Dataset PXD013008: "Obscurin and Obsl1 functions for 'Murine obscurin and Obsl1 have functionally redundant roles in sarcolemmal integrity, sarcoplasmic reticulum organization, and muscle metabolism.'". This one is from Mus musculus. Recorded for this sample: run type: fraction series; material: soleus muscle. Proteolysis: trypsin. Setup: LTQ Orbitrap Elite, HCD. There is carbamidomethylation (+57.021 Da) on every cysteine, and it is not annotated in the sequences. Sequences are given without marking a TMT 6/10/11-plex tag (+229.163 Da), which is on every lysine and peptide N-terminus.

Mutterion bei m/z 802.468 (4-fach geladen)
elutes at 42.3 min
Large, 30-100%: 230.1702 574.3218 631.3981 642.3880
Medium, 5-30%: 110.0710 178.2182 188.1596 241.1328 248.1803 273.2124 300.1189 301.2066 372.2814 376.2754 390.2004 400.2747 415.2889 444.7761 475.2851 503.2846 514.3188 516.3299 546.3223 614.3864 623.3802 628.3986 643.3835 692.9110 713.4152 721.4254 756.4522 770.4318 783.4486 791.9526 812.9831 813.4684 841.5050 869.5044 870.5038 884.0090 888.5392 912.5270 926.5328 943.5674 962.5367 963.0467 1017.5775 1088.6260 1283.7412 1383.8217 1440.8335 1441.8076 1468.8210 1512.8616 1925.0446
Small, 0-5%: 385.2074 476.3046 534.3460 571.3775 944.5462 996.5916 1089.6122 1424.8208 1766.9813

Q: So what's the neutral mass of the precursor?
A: Mass (neutral) 3205.843 Da, computed as (m/z − 1.00728) × 4.

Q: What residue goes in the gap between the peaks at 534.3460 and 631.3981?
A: A difference of 97.0521 is observed; it matches proline (P), residue mass 97.0528.

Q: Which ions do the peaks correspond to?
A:
376.2754  y1
534.3460  y3
631.3981  y4
888.5392  y6
444.7761  y6++
1017.5775  y7
1088.6260  y8
1383.8217  y11
1440.8335  y12
756.4522  y13++
812.9831  y14++
870.5038  y15++
962.5367  y17++
301.2066  b1
400.2747  b2
514.3188  b3
642.3880  b4
713.4152  b5
770.4318  b6
869.5044  b7
926.5328  b8
791.9526  b12++
884.0090  b14++
912.5270  b15++
944.5462  b25+++
516.3299  y3-H2O
783.4486  b12-NH3++
273.2124  a1
372.2814  a2
614.3864  a4
841.5050  a7
300.1189  internal PSD
415.2889  internal GK
571.3775  internal GVGK
230.1702  intact tag
963.0467  y17++ M+1

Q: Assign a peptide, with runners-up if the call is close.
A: AVNQAGVGKPSDLAGPVVAETRPGTK
Assignment confidence: very strong